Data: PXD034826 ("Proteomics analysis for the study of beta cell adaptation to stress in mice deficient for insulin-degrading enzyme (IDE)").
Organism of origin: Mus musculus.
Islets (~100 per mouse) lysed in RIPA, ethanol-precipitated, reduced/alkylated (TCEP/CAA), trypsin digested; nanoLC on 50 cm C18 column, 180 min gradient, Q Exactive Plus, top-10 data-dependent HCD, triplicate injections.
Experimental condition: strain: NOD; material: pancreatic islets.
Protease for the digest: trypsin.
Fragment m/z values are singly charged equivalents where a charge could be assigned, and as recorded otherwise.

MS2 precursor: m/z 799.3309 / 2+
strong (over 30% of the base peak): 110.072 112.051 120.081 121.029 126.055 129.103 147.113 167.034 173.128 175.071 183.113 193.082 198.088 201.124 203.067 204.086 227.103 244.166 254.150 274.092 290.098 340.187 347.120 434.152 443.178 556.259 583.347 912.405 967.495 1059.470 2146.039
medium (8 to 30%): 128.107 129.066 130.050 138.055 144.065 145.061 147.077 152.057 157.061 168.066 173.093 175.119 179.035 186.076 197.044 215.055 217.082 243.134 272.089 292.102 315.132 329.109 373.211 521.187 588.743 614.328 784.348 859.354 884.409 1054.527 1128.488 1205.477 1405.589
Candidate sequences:
- VTAASGHC[Carbamidomethyl]GAFSGSDSS, 90%
PTMs: carbamidomethylation on C8 | Molecular formula: C63H96N20O27S | Theoretical neutral mass: 1596.6474 Da | Share of listed intensity explained: 48% | Cleavages seen: 5 of 16 | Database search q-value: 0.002 | Taxon: Mus musculus | Measured neutral mass: 1596.647 Da | Residues whose order the peaks leave open: V1-T2, A3-C8, G9-A10, S12-D15
Fragment ions:
110.072 immonium H
120.081 immonium F
129.066 GA internal
145.061 SG internal
173.093 TA internal
173.128 a2+
175.071 y2-H2O+
183.113 b2-H2O+
193.082 y2+
201.124 b2+
203.067 SD internal
244.166 a3+
254.150 b3-H2O+
290.098 y3-H2O+
347.120 SGSD internal
434.152 y5-H2O+
521.187 y6-H2O+
784.348 b8+
884.409 a10+
912.405 b10+
1059.470 b11+
1128.488 b12-H2O+
1405.589 b15+